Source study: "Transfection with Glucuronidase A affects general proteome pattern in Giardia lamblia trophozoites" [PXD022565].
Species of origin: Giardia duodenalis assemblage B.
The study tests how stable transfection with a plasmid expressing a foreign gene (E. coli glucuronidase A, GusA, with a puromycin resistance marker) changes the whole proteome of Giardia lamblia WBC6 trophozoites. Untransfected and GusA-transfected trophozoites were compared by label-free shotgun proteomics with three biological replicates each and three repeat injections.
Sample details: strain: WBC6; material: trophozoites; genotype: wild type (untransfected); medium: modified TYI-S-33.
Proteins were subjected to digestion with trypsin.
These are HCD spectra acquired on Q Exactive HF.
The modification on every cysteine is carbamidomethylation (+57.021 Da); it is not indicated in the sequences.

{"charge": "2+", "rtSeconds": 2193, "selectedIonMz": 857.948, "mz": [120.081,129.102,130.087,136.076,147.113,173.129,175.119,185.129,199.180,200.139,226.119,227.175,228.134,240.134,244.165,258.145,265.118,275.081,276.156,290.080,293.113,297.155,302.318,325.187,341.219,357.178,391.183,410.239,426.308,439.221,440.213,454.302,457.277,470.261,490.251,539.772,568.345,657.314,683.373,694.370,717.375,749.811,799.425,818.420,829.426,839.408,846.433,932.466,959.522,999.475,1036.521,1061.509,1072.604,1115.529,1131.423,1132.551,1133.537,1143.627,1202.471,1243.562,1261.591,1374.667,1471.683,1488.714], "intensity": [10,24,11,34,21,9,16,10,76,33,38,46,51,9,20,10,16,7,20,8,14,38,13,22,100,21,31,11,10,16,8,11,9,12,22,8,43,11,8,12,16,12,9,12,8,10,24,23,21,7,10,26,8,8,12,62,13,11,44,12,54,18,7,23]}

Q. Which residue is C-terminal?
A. Lysine, i.e. K.

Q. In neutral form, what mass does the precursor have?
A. With 1.00728 as the proton mass, (m/z − 1.00728) × 2 = 1713.881 Da.

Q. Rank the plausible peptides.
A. IINLEAENTNLVDEK
Estimated probability: 0.99

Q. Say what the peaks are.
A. 341.22 b3, 199.18 a2, 1132.55 y10, 1261.59 y11, 228.13 int. IN, 227.18 b2, 200.14 int. IN-CO, 391.18 y3, 1061.51 y9, 129.10 y1-H2O, 932.47 y8, 1488.71 y13, 490.25 y4, 357.18 int. NLE, 147.11 y1, 276.16 y2, 1374.67 y12, 717.38 y6, 470.26 int. INLE, 818.42 y7, 130.09 y1-NH3, 454.30 b4, 258.15 y2-H2O, 426.31 a4, 1115.53 y10-NH3, 1471.68 y13-NH3

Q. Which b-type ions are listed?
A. b2, b3 and b4.

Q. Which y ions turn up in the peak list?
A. y1, y2, y3, y4, y6, y7, y8, y9, y10, y11, y12 and y13.